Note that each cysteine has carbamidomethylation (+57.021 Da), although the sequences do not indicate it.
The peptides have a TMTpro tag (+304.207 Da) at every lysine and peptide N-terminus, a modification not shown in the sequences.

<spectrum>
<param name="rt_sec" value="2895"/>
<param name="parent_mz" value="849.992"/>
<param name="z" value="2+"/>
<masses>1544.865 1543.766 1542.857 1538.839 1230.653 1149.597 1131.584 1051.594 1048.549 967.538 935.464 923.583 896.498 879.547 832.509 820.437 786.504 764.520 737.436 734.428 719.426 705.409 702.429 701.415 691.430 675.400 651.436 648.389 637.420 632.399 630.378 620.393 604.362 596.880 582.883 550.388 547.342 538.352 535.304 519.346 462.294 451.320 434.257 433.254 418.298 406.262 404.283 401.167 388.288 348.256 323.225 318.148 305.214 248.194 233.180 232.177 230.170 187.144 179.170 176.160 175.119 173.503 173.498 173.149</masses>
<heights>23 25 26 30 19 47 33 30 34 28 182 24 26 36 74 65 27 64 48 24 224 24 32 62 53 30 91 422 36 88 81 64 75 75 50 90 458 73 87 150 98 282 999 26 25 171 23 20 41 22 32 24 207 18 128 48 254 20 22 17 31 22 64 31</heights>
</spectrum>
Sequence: ETLGDDITVK, very high, 99%
Mods: only the fixed ones
Formula: C62[13C]14H129N13[15N]4O25
Calculated monoisotopic mass: 1697.9697 Da
Backbone bonds with an ion: 9 of 9
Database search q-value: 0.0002
Species: Rattus norvegicus
Neutral mass: 1697.969 Da
Ions assigned: 305.214 cleaved tag; 401.167 LGDD internal; 406.262 a1; 434.257 b1; 451.320 y1; 535.304 b2; 550.388 y2; 620.393 a3; 630.378 b3-H2O; 648.389 b3; 651.436 y3; 705.409 b4; 764.520 y4; 820.437 b5; 879.547 y5; 935.464 b6; 1048.549 b7; 1051.594 y7; 1131.584 b8-H2O; 1149.597 b8; 1230.653 b9-H2O

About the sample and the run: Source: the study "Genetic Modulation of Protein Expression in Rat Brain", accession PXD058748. Organism(s): Rattus norvegicus. The sample: material: whole brain. The sample was digested using trypsin. MS instrument: Orbitrap Fusion | fragmentation: HCD.